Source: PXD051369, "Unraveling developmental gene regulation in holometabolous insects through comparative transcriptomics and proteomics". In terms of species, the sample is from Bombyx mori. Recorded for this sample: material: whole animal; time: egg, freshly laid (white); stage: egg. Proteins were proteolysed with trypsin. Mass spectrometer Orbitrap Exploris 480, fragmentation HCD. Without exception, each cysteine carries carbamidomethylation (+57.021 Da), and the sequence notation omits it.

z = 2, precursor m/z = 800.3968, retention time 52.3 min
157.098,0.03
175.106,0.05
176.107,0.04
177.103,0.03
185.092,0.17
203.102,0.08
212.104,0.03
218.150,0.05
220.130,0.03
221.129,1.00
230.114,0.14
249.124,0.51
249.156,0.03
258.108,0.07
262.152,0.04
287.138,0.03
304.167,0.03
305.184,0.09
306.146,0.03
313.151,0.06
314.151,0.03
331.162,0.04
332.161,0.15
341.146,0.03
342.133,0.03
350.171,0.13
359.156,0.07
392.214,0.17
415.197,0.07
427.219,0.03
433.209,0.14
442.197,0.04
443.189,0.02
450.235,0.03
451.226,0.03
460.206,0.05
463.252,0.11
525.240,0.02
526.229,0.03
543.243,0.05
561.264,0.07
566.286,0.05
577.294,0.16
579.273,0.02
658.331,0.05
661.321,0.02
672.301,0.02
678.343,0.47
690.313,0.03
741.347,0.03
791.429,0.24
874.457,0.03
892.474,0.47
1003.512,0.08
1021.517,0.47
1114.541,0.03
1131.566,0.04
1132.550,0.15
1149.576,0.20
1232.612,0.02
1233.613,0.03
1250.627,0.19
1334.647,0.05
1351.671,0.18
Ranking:
  TFTTQETITNASSAK (0.99)
Modified residues: none; Chemical formula: C67H110N18O27; Calculated monoisotopic mass: 1598.7788 Da; Mass error: +0.2 ppm; Bond coverage: 12 of 14; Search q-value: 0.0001; Protein match: Glucose-6-phosphate isomerase (778462, Q2F5I6); Protein positions: 215-229; Precursor neutral mass: 1598.779 Da; Residues the ladder does not order: T1-F2, A14-K15
Assignments:
221.13 → a2
249.12 → b2
1021.52 → y10
892.47 → y9
678.34 → y7
791.43 → y8
1149.58 → y11
1250.63 → y12
1351.67 → y13
185.09 → internal-TT-18
392.21 → y4
577.29 → y6
332.16 → b3-18
1132.55 → y11-17
230.11 → internal-TQ
433.21 → b4-18
350.17 → b3
463.25 → y5
305.18 → y3
1003.51 → y10-18
203.10 → internal-TT
359.16 → internal-TQE
258.11 → internal-QE
561.26 → b5-18
175.11 → internal-TT-28
566.29 → y11-18(2+)
460.21 → internal-TTQE
1334.65 → y13-17
218.15 → y2
331.16 → y7-17(2+)
1131.57 → y11-18
287.14 → internal-TNA
341.15 → internal-TQE-18
212.10 → internal-TQ-18
1233.61 → y12-18 13C
690.31 → b6-18
874.46 → y9-18
579.27 → b5
661.32 → y7-17
1232.61 → y12-18